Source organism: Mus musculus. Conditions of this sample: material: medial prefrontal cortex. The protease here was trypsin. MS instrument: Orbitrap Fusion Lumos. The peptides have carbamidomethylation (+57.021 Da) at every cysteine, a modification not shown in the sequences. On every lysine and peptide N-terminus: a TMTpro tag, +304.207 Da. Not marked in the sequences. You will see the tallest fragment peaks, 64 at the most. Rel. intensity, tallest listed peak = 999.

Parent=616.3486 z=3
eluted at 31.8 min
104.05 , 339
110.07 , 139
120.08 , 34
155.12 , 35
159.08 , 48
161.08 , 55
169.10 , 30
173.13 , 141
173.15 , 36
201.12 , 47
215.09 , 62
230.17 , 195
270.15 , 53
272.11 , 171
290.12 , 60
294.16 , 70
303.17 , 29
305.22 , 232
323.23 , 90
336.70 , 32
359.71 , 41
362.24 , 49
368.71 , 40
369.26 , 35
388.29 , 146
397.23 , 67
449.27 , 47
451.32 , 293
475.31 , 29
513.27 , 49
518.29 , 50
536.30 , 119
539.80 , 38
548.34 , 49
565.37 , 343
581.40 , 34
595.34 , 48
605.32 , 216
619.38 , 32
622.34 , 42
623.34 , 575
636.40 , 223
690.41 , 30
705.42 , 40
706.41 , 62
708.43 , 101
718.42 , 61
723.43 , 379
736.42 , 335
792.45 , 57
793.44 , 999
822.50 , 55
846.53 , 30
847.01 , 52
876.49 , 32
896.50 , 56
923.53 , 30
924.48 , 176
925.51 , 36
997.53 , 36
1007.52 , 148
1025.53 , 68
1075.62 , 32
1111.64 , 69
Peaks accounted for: 451.32 y1 +K; 565.37 y2 +N; 636.40 y3 +A; 723.43 y4 +S; 822.50 y5 +V; 362.24 b1 +G; 449.27 b2 +S; 536.30 b3 +S; 623.34 b4 +S; 736.42 b5 +L; 793.44 b6 +G; 924.48 b7 +M; 1025.53 b8 +T; 548.34 y2-NH3; 619.38 y3-NH3; 705.42 y4-H2O; 706.41 y4-NH3; 518.29 b3-H2O; 605.32 b4-H2O; 1007.52 b8-H2O; 595.34 a4; 708.43 a5; 159.08 int. SA; 173.13 int. SL-CO; 201.12 int. SL; 272.11 int. GMT-H2O; 290.12 int. GMT; 104.05 imm M; 305.22 intact tag
Candidate sequences:
- GSSSLGMTVSANK 99%
Chemical formula: C65[13C]14H137N17[15N]4O26S
Calculated monoisotopic mass: 1846.0115 Da
Mass error: +6.7 ppm
Matched intensity: 74%
Backbone bonds with an ion: 12 of 12
Protein: Multiple PDZ domain protein (Mpdz, Q8VBX6)
Location: 1002-1014
Protein's organism: Mus musculus
Order taken from the database: none